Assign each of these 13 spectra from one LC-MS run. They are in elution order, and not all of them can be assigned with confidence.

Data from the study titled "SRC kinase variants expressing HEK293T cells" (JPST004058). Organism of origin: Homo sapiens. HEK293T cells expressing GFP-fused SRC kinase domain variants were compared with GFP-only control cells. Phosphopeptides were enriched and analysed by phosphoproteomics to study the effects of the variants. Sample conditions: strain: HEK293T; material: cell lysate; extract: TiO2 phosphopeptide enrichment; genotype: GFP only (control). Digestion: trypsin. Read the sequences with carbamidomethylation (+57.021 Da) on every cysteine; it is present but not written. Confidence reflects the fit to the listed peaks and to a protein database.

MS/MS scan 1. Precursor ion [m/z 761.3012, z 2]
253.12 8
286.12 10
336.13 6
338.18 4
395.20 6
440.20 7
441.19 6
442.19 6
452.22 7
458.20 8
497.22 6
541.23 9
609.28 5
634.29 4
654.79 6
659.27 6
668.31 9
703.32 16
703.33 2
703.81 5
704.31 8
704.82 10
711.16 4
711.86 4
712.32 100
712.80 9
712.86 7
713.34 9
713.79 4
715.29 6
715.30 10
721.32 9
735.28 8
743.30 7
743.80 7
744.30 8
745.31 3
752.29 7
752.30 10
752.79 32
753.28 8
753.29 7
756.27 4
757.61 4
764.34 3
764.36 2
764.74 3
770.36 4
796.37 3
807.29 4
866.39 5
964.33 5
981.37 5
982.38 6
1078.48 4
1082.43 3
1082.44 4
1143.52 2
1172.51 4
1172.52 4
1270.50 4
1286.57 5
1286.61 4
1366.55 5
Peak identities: 712.32: precursor-H3PO4^2; 752.79: precursor-NH3^2; 715.30: b7; 541.23: b5; 452.22: y4; 752.29: precursor-H2O^2; 442.19: y9-H3PO4^2; 395.20: y3; 982.38: y9+i; 981.37: y9; 964.33: y9-NH3; 1286.57: y13-H3PO4; 1270.50: y12; 807.29: y7; 338.18: y2; 1172.51: y12-H3PO4; 796.37: y8-H3PO4; 1082.43: y10
Suggested sequence: HNSTTSSTSS(+79.97)GGYR, probability 40% or HNSTTSSTS(+79.97)SGGYR, probability 35% or HNSTTSST(+79.97)SSGGYR, probability 20%

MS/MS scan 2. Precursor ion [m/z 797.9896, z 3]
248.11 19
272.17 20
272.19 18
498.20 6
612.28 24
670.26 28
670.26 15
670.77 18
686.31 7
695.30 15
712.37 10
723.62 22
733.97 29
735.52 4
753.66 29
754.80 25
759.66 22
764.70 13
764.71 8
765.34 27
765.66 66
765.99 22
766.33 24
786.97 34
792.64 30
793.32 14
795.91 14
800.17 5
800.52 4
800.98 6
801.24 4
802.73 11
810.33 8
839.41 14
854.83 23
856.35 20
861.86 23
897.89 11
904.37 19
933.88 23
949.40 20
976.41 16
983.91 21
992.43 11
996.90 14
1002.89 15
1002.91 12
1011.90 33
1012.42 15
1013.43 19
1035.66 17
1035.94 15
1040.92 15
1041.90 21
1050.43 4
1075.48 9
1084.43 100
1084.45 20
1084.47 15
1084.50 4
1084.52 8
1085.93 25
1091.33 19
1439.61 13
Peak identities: 1084.43: y21^2; 1011.90: b21-H3PO4^2; 670.26: y6; 854.83: y16^2; 933.88: b19^2; 861.86: b17^2; 904.37: y17^2; 1040.92: y20^2; 793.32: b16^2; 810.33: b9-H2O; 498.20: b5
Suggested sequence: SHSDASVGSHSSTESEHGSSS(+79.97)PR, probability 70% or SHSDASVGSHSSTESEHGSS(+79.97)SPR, probability 10% or SHSDASVGSHSSTESEHGS(+79.97)SSPR, probability 5%

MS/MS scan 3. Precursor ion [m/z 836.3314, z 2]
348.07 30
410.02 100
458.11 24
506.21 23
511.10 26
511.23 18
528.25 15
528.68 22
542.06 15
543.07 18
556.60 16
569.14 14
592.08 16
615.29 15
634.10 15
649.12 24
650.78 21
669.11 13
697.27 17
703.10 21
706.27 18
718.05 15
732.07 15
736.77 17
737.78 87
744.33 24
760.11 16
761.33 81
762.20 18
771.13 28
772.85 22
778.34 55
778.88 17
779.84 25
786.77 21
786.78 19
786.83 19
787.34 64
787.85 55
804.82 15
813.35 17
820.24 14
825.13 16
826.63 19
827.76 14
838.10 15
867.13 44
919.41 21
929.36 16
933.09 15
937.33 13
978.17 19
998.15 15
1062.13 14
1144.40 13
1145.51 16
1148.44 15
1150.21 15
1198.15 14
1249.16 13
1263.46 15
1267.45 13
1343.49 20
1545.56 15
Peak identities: 761.33: y7; 787.34: precursor-H3PO4^2; 744.33: b6; 506.21: y4; 511.23: b4-NH3; 813.35: b7-H3PO4; 1148.44: b10-H2O; 1263.46: b11-H2O; 1144.40: y10
Suggested sequence: KFDHESS(+79.97)PGTDEDK, probability 85%

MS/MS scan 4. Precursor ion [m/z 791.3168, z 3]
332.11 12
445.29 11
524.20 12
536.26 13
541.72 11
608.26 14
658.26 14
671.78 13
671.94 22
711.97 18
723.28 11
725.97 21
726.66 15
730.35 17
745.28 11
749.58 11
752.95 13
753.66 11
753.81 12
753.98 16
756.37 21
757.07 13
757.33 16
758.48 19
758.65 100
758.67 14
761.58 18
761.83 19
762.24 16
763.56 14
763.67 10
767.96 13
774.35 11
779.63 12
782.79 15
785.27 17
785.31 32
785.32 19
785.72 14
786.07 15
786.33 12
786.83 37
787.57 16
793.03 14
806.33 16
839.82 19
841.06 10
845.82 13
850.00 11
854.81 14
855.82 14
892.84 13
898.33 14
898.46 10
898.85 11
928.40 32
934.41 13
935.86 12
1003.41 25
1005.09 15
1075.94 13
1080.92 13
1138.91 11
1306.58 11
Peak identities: 758.65: precursor-H3PO4^3; 785.31: precursor-H2O^3; 928.40: y10; 1003.41: y21^2; 782.79: y16^2; 898.33: y19^2; 608.26: b13-H3PO4^2; 854.81: y18^2; 845.82: y18-H2O^2; 934.41: b10-H2O
Suggested sequence: AKS(+79.97)PISSGSGGS(+79.97)HMSGTSSSSGMK, probability 35% or AKS(+79.97)PISSGS(+79.97)GGSHMSGTSSSSGMK, probability 25% or AKS(+79.97)PISS(+79.97)GSGGSHMSGTSSSSGMK, probability 10% or AKS(+79.97)PIS(+79.97)SGSGGSHMSGTSSSSGMK, probability 10%

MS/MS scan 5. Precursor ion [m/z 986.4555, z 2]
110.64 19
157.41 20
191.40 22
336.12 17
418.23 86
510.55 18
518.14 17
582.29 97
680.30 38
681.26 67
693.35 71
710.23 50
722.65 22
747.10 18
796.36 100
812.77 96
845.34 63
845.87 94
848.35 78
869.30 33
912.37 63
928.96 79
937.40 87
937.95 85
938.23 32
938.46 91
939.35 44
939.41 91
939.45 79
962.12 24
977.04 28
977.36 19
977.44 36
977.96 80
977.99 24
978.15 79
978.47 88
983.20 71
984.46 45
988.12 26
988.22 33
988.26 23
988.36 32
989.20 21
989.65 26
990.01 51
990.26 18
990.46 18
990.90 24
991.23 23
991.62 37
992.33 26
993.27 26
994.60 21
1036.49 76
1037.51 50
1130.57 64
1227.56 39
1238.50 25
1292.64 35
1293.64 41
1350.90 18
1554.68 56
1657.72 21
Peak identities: 582.29: b6-H3PO4; 938.46: y10; 418.23: y4; 977.96: precursor-NH3^2; 848.35: b8; 693.35: y7; 1554.68: b16; 1037.51: y11; 1293.64: y14+i; 977.44: precursor-H2O^2; 1292.64: y14; 1657.72: y17
Suggested sequence: KDAPTS(+79.97)PASVASSSSTPSSK, probability 75% or KDAPT(+79.97)SPASVASSSSTPSSK, probability 15%

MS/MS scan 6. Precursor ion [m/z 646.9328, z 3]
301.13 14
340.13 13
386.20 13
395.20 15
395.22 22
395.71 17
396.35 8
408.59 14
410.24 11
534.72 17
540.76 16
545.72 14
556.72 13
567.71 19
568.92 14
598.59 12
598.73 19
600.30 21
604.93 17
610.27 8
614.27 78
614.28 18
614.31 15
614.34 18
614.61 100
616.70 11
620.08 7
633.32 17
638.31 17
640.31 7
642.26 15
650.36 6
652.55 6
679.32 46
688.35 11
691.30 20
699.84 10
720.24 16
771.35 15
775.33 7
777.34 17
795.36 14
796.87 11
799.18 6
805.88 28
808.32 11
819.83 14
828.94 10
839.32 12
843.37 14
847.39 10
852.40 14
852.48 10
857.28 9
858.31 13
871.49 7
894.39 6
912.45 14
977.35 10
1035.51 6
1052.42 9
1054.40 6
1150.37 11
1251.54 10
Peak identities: 614.27: precursor-H3PO4^3; 395.22: y6^2; 301.13: b2; 819.83: y12^2; 386.20: y6-H2O^2; 839.32: b12^2; 808.32: b6-H3PO4; 1150.37: b8
Suggested sequence: HYS(+79.97)DHWEDERLESR, probability 90%

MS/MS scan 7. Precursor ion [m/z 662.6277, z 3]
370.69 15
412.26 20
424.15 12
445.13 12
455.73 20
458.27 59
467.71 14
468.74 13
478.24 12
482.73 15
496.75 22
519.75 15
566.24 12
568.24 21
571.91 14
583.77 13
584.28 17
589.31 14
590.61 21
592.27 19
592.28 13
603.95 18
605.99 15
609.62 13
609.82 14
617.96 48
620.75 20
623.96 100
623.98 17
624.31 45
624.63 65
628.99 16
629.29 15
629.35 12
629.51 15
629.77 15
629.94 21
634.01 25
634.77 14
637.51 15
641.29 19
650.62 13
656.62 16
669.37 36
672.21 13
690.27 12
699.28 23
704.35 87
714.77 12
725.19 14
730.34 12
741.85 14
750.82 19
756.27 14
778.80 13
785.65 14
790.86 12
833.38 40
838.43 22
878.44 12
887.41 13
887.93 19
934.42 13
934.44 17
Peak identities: 704.35: y6; 458.27: y4; 833.38: y7; 669.37: b6; 699.28: b12^2; 568.24: b10-H2O^2; 412.26: b4; 934.44: y8; 656.62: precursor-H2O^3; 467.71: y8^2; 589.31: y5; 778.80: y13-H2O^2; 690.27: b12-H2O^2; 714.77: y12-H2O^2
Suggested sequence: RLAAQESS(+79.97)ETEDMSVPR, probability 45% or RLAAQES(+79.97)SETEDMSVPR, probability 40%

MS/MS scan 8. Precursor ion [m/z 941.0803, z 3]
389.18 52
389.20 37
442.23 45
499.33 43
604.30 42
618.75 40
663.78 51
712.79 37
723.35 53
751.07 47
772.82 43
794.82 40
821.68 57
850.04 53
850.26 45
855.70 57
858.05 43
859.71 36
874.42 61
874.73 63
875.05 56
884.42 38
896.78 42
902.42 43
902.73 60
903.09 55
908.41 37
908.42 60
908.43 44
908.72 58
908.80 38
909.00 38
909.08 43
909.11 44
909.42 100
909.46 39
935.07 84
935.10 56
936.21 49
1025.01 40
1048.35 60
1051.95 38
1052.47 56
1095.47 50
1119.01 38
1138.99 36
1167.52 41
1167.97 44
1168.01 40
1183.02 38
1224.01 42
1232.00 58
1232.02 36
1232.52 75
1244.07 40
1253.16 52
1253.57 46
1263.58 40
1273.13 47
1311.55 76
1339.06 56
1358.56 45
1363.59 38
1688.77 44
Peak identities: 935.07: precursor-H2O^3; 1232.52: y23^2+i; 908.42: precursor-H3PO4^3; 723.35: y6; 1095.47: y20^2; 499.33: y4; 618.75: y11^2; 1051.95: y19^2; 1183.02: y23-H3PO4^2; 712.79: y13^2; 1138.99: y21^2; 1232.02: y23^2
Suggested sequence: VTGTEGSSSTLVDYTSTSS(+79.97)TGGS(+79.97)PVRK, probability 15% or VTGTEGSSSTLVDYTSTS(+79.97)STGGS(+79.97)PVRK, probability 15% or VTGTEGSSSTLVDYTS(+79.97)TSSTGGS(+79.97)PVRK, probability 10% or VTGTEGSSSTLVDYTSTSST(+79.97)GGS(+79.97)PVRK, probability 10%

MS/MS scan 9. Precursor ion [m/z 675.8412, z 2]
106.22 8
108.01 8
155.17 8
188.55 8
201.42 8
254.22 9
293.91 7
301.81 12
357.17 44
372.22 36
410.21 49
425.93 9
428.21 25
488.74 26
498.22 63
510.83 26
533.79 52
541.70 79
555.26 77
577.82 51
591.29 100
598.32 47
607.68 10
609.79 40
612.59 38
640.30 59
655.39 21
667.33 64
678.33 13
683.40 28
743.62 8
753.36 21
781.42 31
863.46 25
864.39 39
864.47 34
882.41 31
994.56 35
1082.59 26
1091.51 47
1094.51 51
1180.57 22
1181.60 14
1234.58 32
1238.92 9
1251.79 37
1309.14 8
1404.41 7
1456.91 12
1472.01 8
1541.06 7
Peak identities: 555.26: y9^2; 667.33: precursor-NH3^2; 598.32: b6; 1091.51: y9-H2O; 357.17: b4; 864.39: y7-NH3; 372.22: y3; 1234.58: y11-NH3; 781.42: b8-NH3; 1082.59: y10-H3PO4; 428.21: internal ADLQ; 1180.57: y10; 753.36: y6
Suggested sequence: VAADLQLST(+79.97)PQK, probability 55% or VAADLQLS(+79.97)TPQK, probability 30%

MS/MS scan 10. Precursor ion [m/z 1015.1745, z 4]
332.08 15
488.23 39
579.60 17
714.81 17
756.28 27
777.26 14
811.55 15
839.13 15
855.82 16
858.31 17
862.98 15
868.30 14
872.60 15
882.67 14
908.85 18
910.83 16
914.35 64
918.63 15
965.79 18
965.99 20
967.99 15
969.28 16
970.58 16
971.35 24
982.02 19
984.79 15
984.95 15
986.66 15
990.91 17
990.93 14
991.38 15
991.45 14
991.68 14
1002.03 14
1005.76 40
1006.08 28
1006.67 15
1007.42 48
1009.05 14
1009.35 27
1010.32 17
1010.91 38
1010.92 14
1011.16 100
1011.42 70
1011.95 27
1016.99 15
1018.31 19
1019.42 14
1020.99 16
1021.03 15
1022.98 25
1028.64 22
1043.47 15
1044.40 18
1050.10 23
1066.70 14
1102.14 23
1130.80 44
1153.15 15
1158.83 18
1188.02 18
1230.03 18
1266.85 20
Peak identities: 1011.16: precursor-NH3^4+i; 1011.42: precursor-NH3^4+2i; 914.35: y8; 1005.76: b26^3; 488.23: y4; 1010.91: precursor-NH3^4; 756.28: y6; 1230.03: b21^2
Suggested sequence: KDDENIPMETEETHLEETTESQQNGEEGTS(+79.97)TPEDK, probability 30% or KDDENIPMETEETHLEETTESQQNGEEGTST(+79.97)PEDK, probability 30%

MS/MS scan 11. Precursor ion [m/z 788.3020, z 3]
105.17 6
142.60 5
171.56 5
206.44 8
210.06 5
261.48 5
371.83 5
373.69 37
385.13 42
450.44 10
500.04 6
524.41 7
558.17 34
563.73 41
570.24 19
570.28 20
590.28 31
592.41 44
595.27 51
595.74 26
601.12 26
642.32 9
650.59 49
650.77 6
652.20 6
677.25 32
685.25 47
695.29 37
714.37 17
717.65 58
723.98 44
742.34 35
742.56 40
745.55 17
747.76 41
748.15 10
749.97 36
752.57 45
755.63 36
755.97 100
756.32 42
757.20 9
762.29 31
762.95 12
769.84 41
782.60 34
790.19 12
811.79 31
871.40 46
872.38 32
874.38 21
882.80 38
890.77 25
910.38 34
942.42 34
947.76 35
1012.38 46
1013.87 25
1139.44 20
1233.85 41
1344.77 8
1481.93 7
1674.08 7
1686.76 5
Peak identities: 595.27: y5; 871.40: y7; 1012.38: y17-H3PO4^2; 563.73: y10-H3PO4^2; 755.63: precursor-H3PO4^3; 742.34: y6; 942.42: y8; 677.25: y11^2; 762.29: b13-H3PO4^2; 1139.44: b9; 570.24: b9^2; 714.37: b6
Suggested sequence: LKLEDDS(+79.97)EES(+79.97)DAEFDEGFK, probability 90%

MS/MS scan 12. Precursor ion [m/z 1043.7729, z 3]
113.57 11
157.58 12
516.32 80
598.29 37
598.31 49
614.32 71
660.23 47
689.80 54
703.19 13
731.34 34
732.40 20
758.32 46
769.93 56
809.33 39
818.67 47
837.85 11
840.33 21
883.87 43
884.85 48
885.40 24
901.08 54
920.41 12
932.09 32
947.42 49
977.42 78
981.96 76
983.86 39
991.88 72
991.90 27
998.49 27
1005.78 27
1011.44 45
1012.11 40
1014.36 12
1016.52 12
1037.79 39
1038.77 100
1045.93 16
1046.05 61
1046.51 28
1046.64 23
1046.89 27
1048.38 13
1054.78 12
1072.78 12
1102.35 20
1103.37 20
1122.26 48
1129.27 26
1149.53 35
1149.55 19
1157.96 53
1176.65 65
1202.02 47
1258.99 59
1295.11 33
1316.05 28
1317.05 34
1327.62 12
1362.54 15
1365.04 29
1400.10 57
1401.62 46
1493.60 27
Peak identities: 516.32: y5; 614.32: b6; 1400.10: y26^2; 758.32: y13^2; 1037.79: precursor-H2O^3; 991.90: y18^2; 998.49: b10-H2O; 885.40: b9-H2O; 732.40: y7; 920.41: b18-H2O^2; 1016.52: b10
Suggested sequence: DSQGLLDSSLMAS(+79.97)GTASRS(+79.97)EDEESLAGQK, probability 10% or DSQGLLDSSLMASGTAS(+79.97)RS(+79.97)EDEESLAGQK, probability 10% or DSQGLLDSSLMAS(+79.97)GTAS(+79.97)RSEDEESLAGQK, probability 10% or DSQGLLDSSLMAS(+79.97)GT(+79.97)ASRSEDEESLAGQK, probability 5%

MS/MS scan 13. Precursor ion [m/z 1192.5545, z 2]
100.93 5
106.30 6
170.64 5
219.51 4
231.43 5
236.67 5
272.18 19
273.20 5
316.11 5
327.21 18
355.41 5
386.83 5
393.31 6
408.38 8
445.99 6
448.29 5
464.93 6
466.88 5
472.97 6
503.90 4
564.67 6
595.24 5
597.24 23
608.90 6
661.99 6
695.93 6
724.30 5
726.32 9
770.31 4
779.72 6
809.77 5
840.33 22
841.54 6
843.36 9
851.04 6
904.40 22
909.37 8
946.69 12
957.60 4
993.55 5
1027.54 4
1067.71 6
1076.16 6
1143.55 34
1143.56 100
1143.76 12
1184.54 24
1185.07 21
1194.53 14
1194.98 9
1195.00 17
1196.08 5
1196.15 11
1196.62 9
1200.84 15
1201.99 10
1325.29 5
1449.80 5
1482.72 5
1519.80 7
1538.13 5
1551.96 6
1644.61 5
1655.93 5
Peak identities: 1143.56: precursor-H3PO4^2; 597.24: y5; 840.33: y7; 904.40: b8; 327.21: b3
Suggested sequence: GRLTPS(+79.97)PDIIVLSDNEASS(+79.97)PR, probability 30% or GRLT(+79.97)PSPDIIVLSDNEASS(+79.97)PR, probability 15% or GRLTPS(+79.97)PDIIVLSDNEAS(+79.97)SPR, probability 5%